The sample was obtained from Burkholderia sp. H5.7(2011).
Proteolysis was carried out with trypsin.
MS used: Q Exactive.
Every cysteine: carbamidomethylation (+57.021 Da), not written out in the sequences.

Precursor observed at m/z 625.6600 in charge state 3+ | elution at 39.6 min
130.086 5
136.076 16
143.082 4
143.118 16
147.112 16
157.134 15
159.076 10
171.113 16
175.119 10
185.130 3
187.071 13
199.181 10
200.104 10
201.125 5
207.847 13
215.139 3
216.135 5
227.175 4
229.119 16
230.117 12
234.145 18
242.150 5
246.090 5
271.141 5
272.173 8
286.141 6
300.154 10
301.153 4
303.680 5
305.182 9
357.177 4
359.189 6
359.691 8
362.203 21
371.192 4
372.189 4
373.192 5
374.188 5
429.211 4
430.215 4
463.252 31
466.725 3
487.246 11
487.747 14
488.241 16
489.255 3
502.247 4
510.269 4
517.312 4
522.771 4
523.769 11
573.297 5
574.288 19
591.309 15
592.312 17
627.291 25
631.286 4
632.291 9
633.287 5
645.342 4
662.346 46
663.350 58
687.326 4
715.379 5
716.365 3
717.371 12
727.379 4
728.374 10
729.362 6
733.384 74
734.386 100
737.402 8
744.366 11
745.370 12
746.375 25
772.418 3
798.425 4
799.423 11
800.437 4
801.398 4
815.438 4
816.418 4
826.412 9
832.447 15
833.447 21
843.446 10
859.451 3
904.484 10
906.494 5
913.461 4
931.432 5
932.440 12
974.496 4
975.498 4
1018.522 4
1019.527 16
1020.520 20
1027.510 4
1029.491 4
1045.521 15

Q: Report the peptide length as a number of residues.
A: It contains 18 residues.

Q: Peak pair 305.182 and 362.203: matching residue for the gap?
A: The observed gap, 57.021, agrees with the residue mass of glycine (G), 57.021.

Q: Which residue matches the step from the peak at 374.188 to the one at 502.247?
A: Subtraction gives 128.059, which matches the residue mass of glutamine (Q) (128.059).

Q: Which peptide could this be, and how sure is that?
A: MNKQELIDAVAAQTGASK
P(correct): 99%

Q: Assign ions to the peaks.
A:
130.086,y1-NH3
147.112,y1
216.135,y2-H2O
234.145,y2
242.150,int AVA
246.090,b2
271.141,int AAQ
286.141,int DAV
300.154,int IDA
301.153,int AQT
305.182,y3
357.177,int DAVA
362.203,y4
371.192,int QEL
372.189,int AAQT
374.188,b3
463.252,y5
502.247,b4
573.297,y6-H2O
574.288,y6-NH3
591.309,y6
631.286,b5
662.346,y7
715.379,y8-H2O
716.365,y8-NH3
733.384,y8
744.366,b6
815.438,y16²⁺
832.447,y9
1018.522,y11

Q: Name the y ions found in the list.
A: y1, y2, y3, y4, y5, y6, y7, y8, y9, y11 and y16.

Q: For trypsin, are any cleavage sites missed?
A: No cut occurred after K3, so the count is 1.